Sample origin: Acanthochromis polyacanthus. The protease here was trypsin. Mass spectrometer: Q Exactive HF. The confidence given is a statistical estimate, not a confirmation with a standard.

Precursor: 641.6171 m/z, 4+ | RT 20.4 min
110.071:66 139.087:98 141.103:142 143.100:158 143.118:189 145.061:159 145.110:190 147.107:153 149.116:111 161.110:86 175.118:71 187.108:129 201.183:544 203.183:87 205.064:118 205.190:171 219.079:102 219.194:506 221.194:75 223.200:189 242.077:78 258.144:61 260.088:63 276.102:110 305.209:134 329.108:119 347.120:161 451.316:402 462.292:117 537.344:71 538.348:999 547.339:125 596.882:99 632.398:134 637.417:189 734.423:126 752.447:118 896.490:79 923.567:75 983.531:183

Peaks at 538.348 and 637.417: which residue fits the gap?
It works out to 99.069, which fits valine (V) (residue mass 99.068).

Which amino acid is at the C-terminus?
Lysine, symbol K.

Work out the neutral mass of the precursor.
2562.439 Da; that is (m/z − 1.00728) times 4.

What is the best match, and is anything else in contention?
(+304.21)-K(+304.21)ADIGVAM(+15.99)GISGSDVSK(+304.21)
Confidence: 99%

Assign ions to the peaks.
[(451.316, "y1"), (538.348, "y2"), (637.417, "y3"), (752.447, "y4"), (896.490, "y6"), (983.531, "y7"), (923.567, "b3"), (462.292, "b3^2"), (547.339, "b5^2"), (596.882, "b6^2"), (632.398, "b7^2"), (734.423, "b9^2"), (242.077, "int(GSD-H2O)"), (258.144, "int(GIS)"), (260.088, "int(GSD)"), (276.102, "int(AM(+15.99)G)"), (347.120, "int(SGSD)"), (305.209, "tag ion")]

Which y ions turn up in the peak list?
y1, y2, y3, y4, y6 and y7.